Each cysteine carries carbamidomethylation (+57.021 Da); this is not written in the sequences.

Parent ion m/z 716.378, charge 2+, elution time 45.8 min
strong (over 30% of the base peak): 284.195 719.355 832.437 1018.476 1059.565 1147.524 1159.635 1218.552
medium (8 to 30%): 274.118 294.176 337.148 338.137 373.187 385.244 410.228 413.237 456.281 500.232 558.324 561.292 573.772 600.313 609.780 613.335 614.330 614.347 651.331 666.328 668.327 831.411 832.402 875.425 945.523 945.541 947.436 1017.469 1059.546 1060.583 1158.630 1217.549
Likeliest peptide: ICVNLLSEENIK, probability 0.90
Theoretical neutral mass: 1430.7439 Da
Intensity explained: 28%
Bond coverage: 5 of 11
Interpreted peaks: [(719.36, "y6"), (1159.64, "y10 iso1"), (832.44, "y7"), (1059.57, "y9"), (1158.63, "y10"), (373.19, "b3"), (274.12, "b2"), (600.31, "b5"), (651.33, "y11-NH3++"), (945.52, "y8")]
Likely also present: VLAEADSMGYVFK [z=2] - b3 284.20, b4 413.24, y5 613.34, y9 1017.47, y11 1217.55

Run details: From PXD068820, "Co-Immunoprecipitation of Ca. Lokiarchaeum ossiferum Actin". The sample was taken from Candidatus Lokiarchaeum ossiferum. Sample details: material: formaldehyde-crosslinked cell lysate; treatment: IgG beads (control); extract: immunoprecipitation, on-bead digest. enzyme=trypsin. The mass spectrometer used for acquisition was timsTOF HT.